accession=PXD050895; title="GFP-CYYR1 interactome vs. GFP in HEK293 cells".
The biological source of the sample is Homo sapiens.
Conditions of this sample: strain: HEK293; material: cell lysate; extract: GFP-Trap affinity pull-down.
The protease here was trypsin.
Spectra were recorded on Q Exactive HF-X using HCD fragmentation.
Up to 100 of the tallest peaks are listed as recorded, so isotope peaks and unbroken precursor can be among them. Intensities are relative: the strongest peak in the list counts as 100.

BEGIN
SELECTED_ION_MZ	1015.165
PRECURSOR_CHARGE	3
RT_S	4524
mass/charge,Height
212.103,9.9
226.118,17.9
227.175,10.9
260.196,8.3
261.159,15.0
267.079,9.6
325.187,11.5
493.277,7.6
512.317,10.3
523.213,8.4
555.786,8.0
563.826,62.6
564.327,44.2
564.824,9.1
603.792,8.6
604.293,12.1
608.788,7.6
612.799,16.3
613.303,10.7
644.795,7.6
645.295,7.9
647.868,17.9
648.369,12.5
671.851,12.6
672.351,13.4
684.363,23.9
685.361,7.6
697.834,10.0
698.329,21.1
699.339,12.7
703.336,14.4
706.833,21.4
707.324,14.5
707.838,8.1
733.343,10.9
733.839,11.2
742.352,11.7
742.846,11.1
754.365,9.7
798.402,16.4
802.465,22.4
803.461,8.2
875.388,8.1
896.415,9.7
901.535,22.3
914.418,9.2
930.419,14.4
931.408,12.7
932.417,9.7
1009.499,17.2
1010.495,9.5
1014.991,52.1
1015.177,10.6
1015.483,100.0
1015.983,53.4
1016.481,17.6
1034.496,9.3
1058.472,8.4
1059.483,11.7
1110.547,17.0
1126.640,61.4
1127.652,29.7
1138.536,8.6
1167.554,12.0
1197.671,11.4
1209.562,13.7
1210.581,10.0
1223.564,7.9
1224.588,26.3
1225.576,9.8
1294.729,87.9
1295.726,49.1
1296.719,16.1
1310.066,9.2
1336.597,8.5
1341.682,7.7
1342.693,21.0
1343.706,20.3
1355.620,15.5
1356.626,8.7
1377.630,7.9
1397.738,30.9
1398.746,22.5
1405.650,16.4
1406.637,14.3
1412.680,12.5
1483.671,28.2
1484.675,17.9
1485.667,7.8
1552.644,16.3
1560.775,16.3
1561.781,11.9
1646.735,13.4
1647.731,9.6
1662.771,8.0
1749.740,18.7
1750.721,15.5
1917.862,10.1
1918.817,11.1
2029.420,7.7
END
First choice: RLLEGDGGPNTGGMGAYCPAPQVSNDLLLK
Estimated confidence: 99%
Modified residues: none
Monoisotopic mass: 3042.4903 Da
Matched intensity: 60%
Taxon: Homo sapiens
Observed mass: 3042.473 Da
Ions assigned:
- 1294.729: y12
- 563.826: y10++
- 1126.640: y10
- 1295.726: y12 isotope
- 564.327: y10++ isotope
- 1397.738: y13
- 1127.652: y10 isotope
- 1483.671: b16
- 1224.588: b13
- 684.363: b6
- 1398.746: y13 isotope
- 802.465: y7
- 901.535: y8
- 706.833: b15++
- 698.329: b15-NH3++
- 1749.740: b18
- 226.118: int(PQ)
- 647.868: y12++
- 1484.675: b16 isotope
- 1009.499: b10
- 1110.547: b11
- 798.402: b8
- 1560.775: y14
- 612.799: b13++
- 1296.719: y12 2nd isotope
- 1355.620: b14
- 1646.735: b17
- 648.369: y12++ isotope
- 1412.680: b15
- 604.293: b13-NH3++
- 1167.554: b12
- 1561.781: y14 isotope
- 742.352: b16++
- 325.187: int(PQV)
- 1197.671: y11
- 733.839: b16-NH3++
- 227.175: int(LL)
- 733.343: b16-H2O++
- 613.303: b13++ isotope
- 512.317: b4
- 1917.862: b20
- 697.834: b15-H2O++
- 212.103: int(PN)
- 267.079: int(YC)
- 1647.731: b17 isotope
- 1010.495: b10 isotope
- 564.824: y10++ 2nd isotope
- 1356.626: b14 isotope
- 603.792: b13-H2O++
- 260.196: y2
- 875.388: b18++
- 555.786: b11++
- 1485.667: b16 2nd isotope
- 493.277: int(PAPQV)
- 685.361: b6 isotope